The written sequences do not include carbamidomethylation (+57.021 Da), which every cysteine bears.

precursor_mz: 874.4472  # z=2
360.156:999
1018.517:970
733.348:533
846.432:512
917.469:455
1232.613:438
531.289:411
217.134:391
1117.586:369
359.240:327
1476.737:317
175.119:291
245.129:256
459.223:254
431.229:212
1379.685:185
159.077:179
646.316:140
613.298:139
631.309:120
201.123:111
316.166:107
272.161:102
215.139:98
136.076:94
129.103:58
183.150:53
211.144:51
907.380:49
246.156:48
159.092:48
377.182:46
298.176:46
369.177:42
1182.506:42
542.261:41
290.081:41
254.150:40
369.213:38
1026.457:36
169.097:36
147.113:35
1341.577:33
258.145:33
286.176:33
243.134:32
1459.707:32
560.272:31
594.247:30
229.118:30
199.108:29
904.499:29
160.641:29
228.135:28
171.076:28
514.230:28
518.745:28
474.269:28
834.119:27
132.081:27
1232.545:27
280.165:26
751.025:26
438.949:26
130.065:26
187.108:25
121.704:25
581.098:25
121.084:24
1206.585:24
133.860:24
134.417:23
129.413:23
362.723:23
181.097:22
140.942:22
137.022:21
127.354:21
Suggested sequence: TGLPFDVTALSDGDLAR
Confidence in the match: very strong
Mods: none
Elemental formula: C76H122N20O27
Calculated mass: 1746.8788 Da
Precursor error: +0.6 ppm
Intensity explained: 81%
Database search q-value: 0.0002
Neutral mass: 1746.880 Da
Order taken from the database: T1-G2
Ions assigned: 159.077 (b2), 175.119 (y1), 183.150 (internal-LP-CO), 201.123 (internal-VT), 211.144 (internal-LP), 217.134 (internal-PF-CO), 229.118 (internal-DL), 245.129 (internal-PF), 246.156 (y2), 254.150 (b3-H2O), 272.161 (b3), 286.176 (internal-TAL), 359.240 (y3), 360.156 (internal-PFD), 369.213 (b4), 459.223 (internal-PFDV), 474.269 (y4), 531.289 (y5), 560.272 (internal-PFDVT), 613.298 (b6-H2O), 631.309 (b6), 646.316 (y6), 733.348 (y7), 846.432 (y8), 917.469 (y9), 1018.517 (y10), 1117.586 (y11), 1232.613 (y12), 1379.685 (y13), 1459.707 (y14-NH3), 1476.737 (y14)

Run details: The enzyme used for digestion was trypsin. For these measurements the instrument was Q Exactive.